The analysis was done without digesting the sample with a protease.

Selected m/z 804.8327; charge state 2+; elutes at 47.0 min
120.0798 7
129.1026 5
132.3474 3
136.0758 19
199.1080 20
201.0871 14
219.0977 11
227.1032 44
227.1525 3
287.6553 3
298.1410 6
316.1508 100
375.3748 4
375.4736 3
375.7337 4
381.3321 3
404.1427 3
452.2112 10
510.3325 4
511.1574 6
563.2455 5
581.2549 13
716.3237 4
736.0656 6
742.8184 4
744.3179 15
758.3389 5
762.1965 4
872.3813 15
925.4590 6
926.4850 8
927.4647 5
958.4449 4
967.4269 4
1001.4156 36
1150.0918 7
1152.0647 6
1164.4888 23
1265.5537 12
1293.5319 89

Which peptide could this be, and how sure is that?
PPQEEYQEYEPEA
Match probability: 0.99
Alternative assignments: none in contention

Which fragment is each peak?
* 136.0758 = immonium Y
* 199.1080 = EP-CO internal
* 201.0871 = y(2)-H2O
* 219.0977 = y(2)
* 227.1032 = EP internal
* 298.1410 = y(3)-H2O
* 316.1508 = y(3)
* 452.2112 = b(4)
* 563.2455 = b(5)-H2O
* 581.2549 = b(5)
* 716.3237 = a(6)
* 744.3179 = b(6)
* 872.3813 = b(7)
* 1001.4156 = b(8)
* 1164.4888 = b(9)
* 1293.5319 = b(10)

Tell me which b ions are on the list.
b4, b5, b6, b7, b8, b9 and b10.